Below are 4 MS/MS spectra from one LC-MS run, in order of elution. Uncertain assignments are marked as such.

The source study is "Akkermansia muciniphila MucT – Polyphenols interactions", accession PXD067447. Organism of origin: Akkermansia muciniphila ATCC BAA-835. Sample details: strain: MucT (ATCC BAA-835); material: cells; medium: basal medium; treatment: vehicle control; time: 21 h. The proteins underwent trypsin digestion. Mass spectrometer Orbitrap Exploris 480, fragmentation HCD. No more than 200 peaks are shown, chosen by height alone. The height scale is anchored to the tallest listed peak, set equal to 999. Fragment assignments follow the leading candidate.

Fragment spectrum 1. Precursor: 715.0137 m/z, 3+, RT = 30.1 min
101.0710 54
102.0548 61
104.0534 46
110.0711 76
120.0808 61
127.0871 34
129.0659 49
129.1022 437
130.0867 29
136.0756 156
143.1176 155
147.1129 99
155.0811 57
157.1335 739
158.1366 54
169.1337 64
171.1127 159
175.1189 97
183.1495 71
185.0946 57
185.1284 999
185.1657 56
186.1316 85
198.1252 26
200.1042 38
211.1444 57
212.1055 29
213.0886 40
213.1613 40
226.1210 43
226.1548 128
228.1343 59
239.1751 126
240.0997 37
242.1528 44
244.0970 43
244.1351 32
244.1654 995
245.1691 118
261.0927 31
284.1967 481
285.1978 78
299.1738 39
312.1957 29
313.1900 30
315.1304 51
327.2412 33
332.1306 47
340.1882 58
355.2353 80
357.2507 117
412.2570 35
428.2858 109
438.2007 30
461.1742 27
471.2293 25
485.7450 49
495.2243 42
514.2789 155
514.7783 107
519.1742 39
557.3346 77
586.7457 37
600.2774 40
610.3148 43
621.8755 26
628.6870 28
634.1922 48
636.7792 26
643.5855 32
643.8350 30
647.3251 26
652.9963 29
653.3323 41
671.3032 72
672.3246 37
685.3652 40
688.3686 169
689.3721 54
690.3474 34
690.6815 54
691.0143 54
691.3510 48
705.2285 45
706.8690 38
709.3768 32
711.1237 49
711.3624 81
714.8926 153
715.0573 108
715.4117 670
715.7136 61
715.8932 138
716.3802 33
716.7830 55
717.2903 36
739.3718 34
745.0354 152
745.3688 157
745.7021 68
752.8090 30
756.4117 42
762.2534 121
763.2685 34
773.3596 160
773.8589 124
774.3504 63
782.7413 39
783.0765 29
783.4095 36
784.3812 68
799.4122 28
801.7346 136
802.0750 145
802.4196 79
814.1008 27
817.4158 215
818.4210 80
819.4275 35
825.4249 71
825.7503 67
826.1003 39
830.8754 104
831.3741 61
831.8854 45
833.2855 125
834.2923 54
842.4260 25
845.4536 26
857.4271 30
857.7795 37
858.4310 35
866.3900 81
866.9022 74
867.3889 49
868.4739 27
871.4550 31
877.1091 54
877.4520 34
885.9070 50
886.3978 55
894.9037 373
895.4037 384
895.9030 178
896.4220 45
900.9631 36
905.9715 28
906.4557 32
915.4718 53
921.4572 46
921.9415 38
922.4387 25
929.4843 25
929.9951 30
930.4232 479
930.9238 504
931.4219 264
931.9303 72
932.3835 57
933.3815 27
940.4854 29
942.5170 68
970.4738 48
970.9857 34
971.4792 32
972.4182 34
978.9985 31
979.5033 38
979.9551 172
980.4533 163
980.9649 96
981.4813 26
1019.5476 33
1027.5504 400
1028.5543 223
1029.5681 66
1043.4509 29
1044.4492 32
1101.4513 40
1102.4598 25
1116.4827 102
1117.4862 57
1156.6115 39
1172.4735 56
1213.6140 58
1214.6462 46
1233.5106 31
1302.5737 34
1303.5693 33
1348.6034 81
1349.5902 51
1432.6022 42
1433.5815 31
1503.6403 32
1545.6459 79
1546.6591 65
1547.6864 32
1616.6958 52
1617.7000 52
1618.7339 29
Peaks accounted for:
- y1, 147.11
- y2, 244.17
- y3, 357.25
- y4, 428.29
- y5, 557.33
- y6, 688.37
- y7, 817.42
- y14^2, 773.36
- y15^2, 830.88
- y16^2, 866.39
- y17^2, 894.90
- y18^2, 930.42
- y19^2, 979.96
- b2, 185.13
- b3, 284.20
- b4, 355.24
- b5, 412.26
- b11^2, 495.22
- y1-H2O, 129.10
- y1-NH3, 130.09
- y2-H2O, 226.15
- y7-H2O, 799.41
- y17-H2O^2, 885.91
- y17-NH3^2, 886.40
- b11-NH3, 972.42
- a2, 157.13
- a4, 327.24
- AG-CO internal, 101.07
- AG internal, 129.07
- VA-CO internal, 143.12
- VA internal, 171.11
- LP-CO internal, 183.15
- LV-CO internal, 185.17
- AGA internal, 200.10
- LP internal, 211.14
- LV internal, 213.16
- VAG internal, 228.13
- EM internal, 261.09
- VAGA internal, 299.17
- AGAD internal, 315.13
- MEA internal, 332.13
- immonium E, 102.05
- immonium M, 104.05
- a2+i, 158.14
- b2+i, 186.13
- y2+i, 245.17
- b3+i, 285.20
- y6+i, 689.37
- y14^2+i, 773.86
- y7+i, 818.42
- y7+2i, 819.43
- y15^2+i, 831.37
- y17^2+i, 895.40
- y17^2+2i, 895.90
- y18^2+i, 930.92
- y18^2+2i, 931.42
- y18^2+3i, 931.93
- y19^2+i, 980.45
Suggested sequence: ALVAGADCKCGE[Dehydrated]P[Oxidation]LEMEALPK
Conf.: 85%
Close rivals: n/a
Elemental formula: C91H151N23O30S3
Share of listed intensity explained: 53%
Protein: Methylmalonyl-CoA mutase (Amuc_1984, B2UNS9)
Residues: 514-534

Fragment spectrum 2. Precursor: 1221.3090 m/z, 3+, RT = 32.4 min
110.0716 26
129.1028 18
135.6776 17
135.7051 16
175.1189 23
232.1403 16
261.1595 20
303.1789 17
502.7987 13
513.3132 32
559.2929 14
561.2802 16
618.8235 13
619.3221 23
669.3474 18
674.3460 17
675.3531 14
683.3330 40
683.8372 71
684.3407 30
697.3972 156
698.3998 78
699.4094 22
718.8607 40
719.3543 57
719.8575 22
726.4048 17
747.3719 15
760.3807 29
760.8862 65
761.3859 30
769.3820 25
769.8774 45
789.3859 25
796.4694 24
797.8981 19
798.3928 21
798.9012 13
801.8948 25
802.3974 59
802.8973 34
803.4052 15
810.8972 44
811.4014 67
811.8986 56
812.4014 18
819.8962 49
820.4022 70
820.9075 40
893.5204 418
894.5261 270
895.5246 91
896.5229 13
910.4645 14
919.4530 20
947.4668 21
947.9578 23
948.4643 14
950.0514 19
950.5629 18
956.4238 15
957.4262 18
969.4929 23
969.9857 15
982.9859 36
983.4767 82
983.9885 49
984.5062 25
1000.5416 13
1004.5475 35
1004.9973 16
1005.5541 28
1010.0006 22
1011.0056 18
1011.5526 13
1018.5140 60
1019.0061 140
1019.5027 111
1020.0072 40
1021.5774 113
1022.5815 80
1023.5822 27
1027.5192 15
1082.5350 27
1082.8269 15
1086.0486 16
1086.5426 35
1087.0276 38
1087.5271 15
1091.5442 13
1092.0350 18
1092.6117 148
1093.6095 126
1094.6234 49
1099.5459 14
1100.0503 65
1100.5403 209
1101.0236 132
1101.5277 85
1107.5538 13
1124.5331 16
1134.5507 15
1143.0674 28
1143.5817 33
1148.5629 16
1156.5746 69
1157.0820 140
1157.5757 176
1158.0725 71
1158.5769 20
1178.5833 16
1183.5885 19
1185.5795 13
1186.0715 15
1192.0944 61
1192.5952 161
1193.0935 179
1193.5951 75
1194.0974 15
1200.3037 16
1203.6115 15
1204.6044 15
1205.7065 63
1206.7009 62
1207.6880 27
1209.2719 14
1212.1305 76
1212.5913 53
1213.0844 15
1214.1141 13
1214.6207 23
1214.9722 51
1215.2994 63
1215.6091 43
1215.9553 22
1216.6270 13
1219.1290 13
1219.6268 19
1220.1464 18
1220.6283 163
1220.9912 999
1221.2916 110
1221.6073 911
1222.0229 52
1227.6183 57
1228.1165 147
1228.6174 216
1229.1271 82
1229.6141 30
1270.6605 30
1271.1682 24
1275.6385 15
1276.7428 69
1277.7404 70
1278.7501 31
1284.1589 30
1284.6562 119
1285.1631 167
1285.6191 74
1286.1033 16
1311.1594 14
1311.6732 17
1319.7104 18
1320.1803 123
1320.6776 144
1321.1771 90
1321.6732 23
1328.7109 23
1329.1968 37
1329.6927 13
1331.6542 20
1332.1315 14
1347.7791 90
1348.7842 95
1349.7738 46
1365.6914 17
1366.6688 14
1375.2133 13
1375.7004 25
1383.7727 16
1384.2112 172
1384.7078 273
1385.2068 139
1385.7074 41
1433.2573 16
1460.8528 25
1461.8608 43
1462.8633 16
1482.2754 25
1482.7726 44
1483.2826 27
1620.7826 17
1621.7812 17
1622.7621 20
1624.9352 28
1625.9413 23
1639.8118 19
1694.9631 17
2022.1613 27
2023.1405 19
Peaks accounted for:
- y1, 175.12
- y2, 232.14
- y3, 303.18
- y5, 513.31
- y7, 697.40
- y8, 796.47
- y9, 893.52
- y10, 1021.58
- y11, 1092.61
- y12, 1205.71
- y13, 1276.74
- y14, 1347.78
- y15, 1460.85
- y17, 1694.96
- y25^2, 1212.13
- b6, 726.40
- b10, 1100.54
- b11^2, 619.32
- b12, 1366.67
- b12^2, 683.84
- b13^2, 719.35
- b14^2, 769.88
- b15, 1639.81
- b15^2, 820.40
- b17^2, 919.45
- b19^2, 983.48
- b20^2, 1019.01
- b22^2, 1157.08
- b23^2, 1192.60
- b24^2, 1228.12
- b25^2, 1284.66
- b26^2, 1320.18
- b27^2, 1384.21
- b29^2, 1482.28
- y10-NH3, 1004.55
- b10-H2O, 1082.54
- b15-NH3, 1622.76
- b15-H2O^2, 811.40
- b20-H2O^2, 1010.00
- b21-H2O^2, 1091.54
- b21-NH3^2, 1092.04
- b22-NH3^2, 1148.56
- b23-H2O^2, 1183.59
- b25-H2O^2, 1275.64
- b26-H2O^2, 1311.16
- b27-H2O^2, 1375.21
- b27-NH3^2, 1375.70
- precursor-H2O^3, 1214.62
- precursor-NH3^3, 1214.97
- immonium H, 110.07
- b12^2+i, 684.34
- y7+i, 698.40
- y7+2i, 699.41
- b13^2+i, 719.86
- b15-H2O^2+i, 811.90
- b15-H2O^2+2i, 812.40
- b15^2+i, 820.91
- y9+i, 894.53
- y9+2i, 895.52
- y9+3i, 896.52
- y10-NH3+i, 1005.55
- b20^2+i, 1019.50
- b20^2+2i, 1020.01
- y10+i, 1022.58
- y10+2i, 1023.58
- y11+i, 1093.61
- b22^2+i, 1157.58
- b22^2+2i, 1158.07
- b22^2+3i, 1158.58
- b23^2+i, 1193.09
- b23^2+2i, 1193.60
- b23^2+3i, 1194.10
- y12+i, 1206.70
- precursor-NH3^3+i, 1215.30
- b24^2+i, 1228.62
- b24^2+2i, 1229.13
- y13+i, 1277.74
- y13+2i, 1278.75
- b25^2+i, 1285.16
- b26^2+i, 1320.68
- b26^2+2i, 1321.18
- b26^2+3i, 1321.67
- y14+i, 1348.78
- b27^2+i, 1384.71
- b27^2+2i, 1385.21
- b27^2+3i, 1385.71
- y15+i, 1461.86
- y15+2i, 1462.86
- b29^2+i, 1482.77
- b29^2+2i, 1483.28
Suggested sequence: HFRATLN[Deamidated]GTTHEATTPTGAAYIAALAQPVPSPLAGR with an M+2 precursor
Conf.: 85%
Close rivals: n/a
Elemental formula: C162H255N47O50
Share of listed intensity explained: 56%
Protein: Pyridinium-3,5-bisthiocarboxylic acid mononucleotide nickel insertion protein (larC, B2ULM9)
Residues: 185-220

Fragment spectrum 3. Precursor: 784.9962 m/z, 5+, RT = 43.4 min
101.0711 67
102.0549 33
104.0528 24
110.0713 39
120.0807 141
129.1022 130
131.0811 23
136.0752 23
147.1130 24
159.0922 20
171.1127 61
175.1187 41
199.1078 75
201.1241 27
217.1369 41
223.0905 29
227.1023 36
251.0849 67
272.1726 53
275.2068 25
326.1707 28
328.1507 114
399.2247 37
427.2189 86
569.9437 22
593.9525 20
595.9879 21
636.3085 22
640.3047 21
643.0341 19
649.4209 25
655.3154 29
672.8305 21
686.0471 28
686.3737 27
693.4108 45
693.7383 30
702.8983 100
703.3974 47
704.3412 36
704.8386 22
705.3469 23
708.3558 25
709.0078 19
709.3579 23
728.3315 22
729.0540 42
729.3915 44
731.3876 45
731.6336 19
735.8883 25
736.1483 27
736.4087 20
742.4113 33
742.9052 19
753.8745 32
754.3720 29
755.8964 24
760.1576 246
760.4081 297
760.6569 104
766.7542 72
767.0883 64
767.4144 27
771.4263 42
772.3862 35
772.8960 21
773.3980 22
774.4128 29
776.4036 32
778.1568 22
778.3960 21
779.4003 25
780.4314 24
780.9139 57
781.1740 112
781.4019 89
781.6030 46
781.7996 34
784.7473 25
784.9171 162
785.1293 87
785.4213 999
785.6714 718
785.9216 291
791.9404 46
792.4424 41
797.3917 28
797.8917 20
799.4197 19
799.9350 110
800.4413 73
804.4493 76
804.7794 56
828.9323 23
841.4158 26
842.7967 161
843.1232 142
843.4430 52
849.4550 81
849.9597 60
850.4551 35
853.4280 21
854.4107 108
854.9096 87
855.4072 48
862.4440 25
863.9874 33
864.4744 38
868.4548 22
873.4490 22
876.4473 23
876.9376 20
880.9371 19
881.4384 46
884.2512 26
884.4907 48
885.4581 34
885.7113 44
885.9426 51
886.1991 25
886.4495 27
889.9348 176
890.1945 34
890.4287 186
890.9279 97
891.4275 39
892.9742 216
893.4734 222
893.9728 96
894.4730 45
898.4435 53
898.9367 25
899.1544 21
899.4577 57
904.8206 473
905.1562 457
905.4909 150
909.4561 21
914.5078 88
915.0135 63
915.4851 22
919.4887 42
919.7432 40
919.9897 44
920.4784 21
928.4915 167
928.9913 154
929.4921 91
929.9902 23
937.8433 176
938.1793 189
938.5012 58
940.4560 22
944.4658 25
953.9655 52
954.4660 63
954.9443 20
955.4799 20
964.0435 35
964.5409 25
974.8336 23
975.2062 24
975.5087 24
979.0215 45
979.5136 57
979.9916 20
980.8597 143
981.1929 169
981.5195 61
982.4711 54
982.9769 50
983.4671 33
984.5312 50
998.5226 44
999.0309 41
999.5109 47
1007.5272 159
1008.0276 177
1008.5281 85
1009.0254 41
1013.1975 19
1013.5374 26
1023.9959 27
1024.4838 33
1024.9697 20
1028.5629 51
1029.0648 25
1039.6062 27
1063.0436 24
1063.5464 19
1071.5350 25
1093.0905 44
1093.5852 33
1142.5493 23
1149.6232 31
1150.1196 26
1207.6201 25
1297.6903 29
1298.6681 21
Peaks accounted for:
- y1, 147.11
- y2, 275.21
- y5^3, 217.14
- y6, 780.43
- y8, 984.53
- y12^2, 742.41
- y13^2, 791.94
- y14^2, 849.46
- y15^2, 892.97
- y16^2, 928.49
- y17^2, 979.02
- y18^2, 1007.53
- y19^2, 1071.54
- y22^3, 776.40
- y23^2, 1207.62
- b2, 251.08
- b8, 898.44
- b10, 1142.55
- b11^2, 640.30
- b12^2, 704.34
- b13^2, 753.87
- b14^2, 797.39
- b16^2, 854.41
- b16^3, 569.94
- b17^2, 889.93
- b18^2, 953.97
- b18^3, 636.31
- b19^2, 982.47
- b19^3, 655.32
- y1-H2O, 129.10
- y16-H2O^2, 919.49
- y18-H2O^2, 998.52
- y19-NH3^2, 1063.04
- b17-H2O^2, 880.94
- b20-H2O^2, 1024.00
- b20-NH3^2, 1024.48
- a2, 223.09
- precursor-NH3^5, 781.40
- immonium Q, 101.07
- immonium E, 102.05
- immonium M, 104.05
- immonium H, 110.07
- immonium F, 120.08
- b12^2+i, 704.84
- b13^2+i, 754.37
- precursor-NH3^5+i, 781.60
- precursor-NH3^5+2i, 781.80
- y13^2+i, 792.44
- b14^2+i, 797.89
- y14^2+i, 849.96
- y14^2+2i, 850.46
- b16^2+i, 854.91
- b16^2+2i, 855.41
- b17-H2O^2+i, 881.44
- b17^2+i, 890.43
- b17^2+2i, 890.93
- b17^2+3i, 891.43
- y15^2+i, 893.47
- y15^2+2i, 893.97
- y15^2+3i, 894.47
- y16-H2O^2+i, 919.99
- y16^2+i, 928.99
- y16^2+2i, 929.49
- y16^2+3i, 929.99
- b18^2+i, 954.47
- b19^2+i, 982.98
- y18-H2O^2+i, 999.03
- y18^2+i, 1008.03
- y18^2+2i, 1008.53
- y18^2+3i, 1009.03
- y19-NH3^2+i, 1063.55
Suggested sequence: FCLPNSHVMIHQVSGGAQGTASDVERTIGFMFNLKK with an M+1 precursor
Conf.: 99%
Close rivals: n/a
Elemental formula: C172H271N49O50S3
Share of listed intensity explained: 33%
Protein: ATP-dependent Clp protease proteolytic subunit (clpP, B2UQZ2)
Residues: 126-161

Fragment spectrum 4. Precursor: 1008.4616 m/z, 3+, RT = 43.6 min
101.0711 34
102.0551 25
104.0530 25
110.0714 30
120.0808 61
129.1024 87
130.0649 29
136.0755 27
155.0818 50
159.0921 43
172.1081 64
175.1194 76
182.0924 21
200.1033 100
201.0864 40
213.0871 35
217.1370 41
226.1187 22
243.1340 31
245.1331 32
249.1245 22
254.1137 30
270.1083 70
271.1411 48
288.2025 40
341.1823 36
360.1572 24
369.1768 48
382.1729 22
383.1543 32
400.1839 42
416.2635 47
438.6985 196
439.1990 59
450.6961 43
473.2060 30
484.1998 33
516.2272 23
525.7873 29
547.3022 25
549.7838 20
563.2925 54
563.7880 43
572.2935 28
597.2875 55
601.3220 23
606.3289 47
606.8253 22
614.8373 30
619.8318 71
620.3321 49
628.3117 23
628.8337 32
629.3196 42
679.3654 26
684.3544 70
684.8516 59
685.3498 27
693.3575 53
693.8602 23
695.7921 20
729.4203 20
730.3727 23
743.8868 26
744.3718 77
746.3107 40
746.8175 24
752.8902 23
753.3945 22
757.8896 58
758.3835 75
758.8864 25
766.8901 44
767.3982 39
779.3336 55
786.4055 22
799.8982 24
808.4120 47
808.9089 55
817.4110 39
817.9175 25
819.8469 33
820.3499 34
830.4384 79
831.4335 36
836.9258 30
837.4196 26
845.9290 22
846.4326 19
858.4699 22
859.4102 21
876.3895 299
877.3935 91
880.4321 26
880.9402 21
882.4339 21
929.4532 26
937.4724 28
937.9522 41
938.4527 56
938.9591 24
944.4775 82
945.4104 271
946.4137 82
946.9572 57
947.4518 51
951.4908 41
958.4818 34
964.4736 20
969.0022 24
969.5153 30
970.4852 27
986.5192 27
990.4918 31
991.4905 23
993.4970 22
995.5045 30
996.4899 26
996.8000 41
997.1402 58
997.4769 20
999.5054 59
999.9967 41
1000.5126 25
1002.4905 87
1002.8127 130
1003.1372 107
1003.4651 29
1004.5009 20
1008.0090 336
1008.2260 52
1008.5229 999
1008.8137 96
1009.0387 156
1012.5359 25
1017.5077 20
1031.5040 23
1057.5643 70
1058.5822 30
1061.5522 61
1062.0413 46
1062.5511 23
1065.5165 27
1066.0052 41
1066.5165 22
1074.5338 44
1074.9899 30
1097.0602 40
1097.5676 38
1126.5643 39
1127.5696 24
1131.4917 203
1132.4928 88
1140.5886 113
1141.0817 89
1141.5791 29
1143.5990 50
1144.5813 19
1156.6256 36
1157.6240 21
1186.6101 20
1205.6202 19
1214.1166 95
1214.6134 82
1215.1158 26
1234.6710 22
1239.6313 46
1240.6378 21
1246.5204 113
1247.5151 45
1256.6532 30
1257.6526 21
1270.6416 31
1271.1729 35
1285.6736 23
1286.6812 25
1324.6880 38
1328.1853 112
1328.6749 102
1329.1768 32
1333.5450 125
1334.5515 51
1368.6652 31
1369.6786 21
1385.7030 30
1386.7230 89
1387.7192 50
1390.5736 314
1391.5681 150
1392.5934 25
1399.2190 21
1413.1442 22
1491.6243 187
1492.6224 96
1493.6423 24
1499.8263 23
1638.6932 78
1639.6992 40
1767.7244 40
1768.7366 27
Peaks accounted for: none
Suggested sequence: no confident match